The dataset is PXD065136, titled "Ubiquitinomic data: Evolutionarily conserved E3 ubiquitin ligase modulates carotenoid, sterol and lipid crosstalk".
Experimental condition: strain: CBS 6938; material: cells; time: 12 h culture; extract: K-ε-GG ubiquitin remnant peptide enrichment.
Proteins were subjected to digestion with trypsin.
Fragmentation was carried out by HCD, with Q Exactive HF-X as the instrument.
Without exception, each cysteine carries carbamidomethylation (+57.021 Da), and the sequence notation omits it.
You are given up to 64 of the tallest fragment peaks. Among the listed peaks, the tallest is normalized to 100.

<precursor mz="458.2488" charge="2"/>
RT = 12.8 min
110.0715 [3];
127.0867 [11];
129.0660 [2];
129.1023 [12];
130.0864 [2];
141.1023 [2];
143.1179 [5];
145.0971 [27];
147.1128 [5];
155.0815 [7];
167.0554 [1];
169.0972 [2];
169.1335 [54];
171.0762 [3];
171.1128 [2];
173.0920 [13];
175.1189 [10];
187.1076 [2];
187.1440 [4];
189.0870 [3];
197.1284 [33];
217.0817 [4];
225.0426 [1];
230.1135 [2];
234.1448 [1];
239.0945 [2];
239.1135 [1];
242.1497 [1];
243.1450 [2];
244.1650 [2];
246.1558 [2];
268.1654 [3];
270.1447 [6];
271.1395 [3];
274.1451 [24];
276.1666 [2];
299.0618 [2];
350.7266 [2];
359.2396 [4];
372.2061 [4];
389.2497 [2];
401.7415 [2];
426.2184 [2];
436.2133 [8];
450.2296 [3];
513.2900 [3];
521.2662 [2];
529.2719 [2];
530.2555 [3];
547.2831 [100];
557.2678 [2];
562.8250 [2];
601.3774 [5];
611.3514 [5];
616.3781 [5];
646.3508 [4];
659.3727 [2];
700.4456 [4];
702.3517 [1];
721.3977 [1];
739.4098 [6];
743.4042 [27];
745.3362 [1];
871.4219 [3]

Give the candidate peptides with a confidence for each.
TAPVPSSTR
Certainty: 99%

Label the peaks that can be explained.
y(1) at 175.1189, y(2) at 276.1666, y(4) at 450.2296, y(5) at 547.2831, y(5)^2 at 274.1451, y(6) at 646.3508, y(7) at 743.4042, y(7)^2 at 372.2061, b(2) at 173.0920, b(3) at 270.1447, y(5)-H2O at 529.2719, y(5)-NH3 at 530.2555, b(2)-H2O at 155.0815, a(2) at 145.0971, a(3) at 242.1497, AP-CO internal at 141.1023, AP internal at 169.0972, PV-CO internal at 169.1335, ST-H2O internal at 171.0762, ST internal at 189.0870, PV internal at 197.1284, APV internal at 268.1654

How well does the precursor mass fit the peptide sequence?
Calculated m/z 458.2483 implies an error of +1.0 ppm.

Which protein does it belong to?
Predicted 3'-5' exonuclease (A0A0F7ST55), residues 71 to 79.

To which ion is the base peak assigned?
At m/z 547.2831: y(5), corresponding to the last 5 residues (PSSTR), charge 1+.